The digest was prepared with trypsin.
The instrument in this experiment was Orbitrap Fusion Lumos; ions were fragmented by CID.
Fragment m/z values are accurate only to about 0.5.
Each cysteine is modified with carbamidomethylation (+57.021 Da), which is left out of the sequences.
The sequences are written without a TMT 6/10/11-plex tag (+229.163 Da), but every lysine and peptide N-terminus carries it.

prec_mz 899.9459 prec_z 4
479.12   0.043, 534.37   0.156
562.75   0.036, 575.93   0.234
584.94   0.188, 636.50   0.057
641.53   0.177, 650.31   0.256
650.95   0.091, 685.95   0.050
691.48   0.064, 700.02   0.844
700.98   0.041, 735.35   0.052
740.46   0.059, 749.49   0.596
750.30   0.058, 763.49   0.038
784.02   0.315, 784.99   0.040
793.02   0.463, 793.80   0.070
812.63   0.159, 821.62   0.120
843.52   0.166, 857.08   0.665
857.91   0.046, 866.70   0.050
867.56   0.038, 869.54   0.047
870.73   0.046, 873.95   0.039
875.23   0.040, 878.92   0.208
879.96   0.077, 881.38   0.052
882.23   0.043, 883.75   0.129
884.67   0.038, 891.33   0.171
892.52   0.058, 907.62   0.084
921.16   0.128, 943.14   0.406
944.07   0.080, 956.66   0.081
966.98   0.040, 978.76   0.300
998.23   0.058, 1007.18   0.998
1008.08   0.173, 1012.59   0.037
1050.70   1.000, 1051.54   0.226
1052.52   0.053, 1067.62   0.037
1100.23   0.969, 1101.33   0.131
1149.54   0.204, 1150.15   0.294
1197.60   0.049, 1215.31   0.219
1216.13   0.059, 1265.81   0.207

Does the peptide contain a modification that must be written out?
No modifications to list.

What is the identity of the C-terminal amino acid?
Arginine, symbol R.

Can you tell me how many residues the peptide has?
Residues: 35.

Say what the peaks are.
479.12 is y4; 1012.59 is y9; 1197.60 is y11 +GQ; 763.49 is y15^2; 843.52 is y16^2 +C; 878.92 is y17^2 +A; 907.62 is y18^2 +G; 943.14 is y19^2 +A; 978.76 is y20^2 +A; 1007.18 is y21^2 +G; 1050.70 is y22^2 +S; 1100.23 is y23^2 +V; 1149.54 is y24^2 +V; 1215.31 is y25^2 +M; 1265.81 is y26^2 +T; 1067.62 is b9; 534.37 is b9^2; 584.94 is b10^2 +T; 650.31 is b11^2 +M; 700.02 is b12^2 +V; 749.49 is b13^2 +V; 793.02 is b14^2 +S; 821.62 is b15^2 +G; 857.08 is b16^2 +A; 921.16 is b18^2 +AG; 956.66 is b19^2 +A

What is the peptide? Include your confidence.
#1 GHVSAGSNQTMVVSGAAGACGSLAGQIGHLLGCSR | near certain

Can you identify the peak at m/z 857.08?
The ion observed at m/z 857.08 is b16^2. It represents the first 16 residues (GHVSAGSNQTMVVSGA), charge 2+.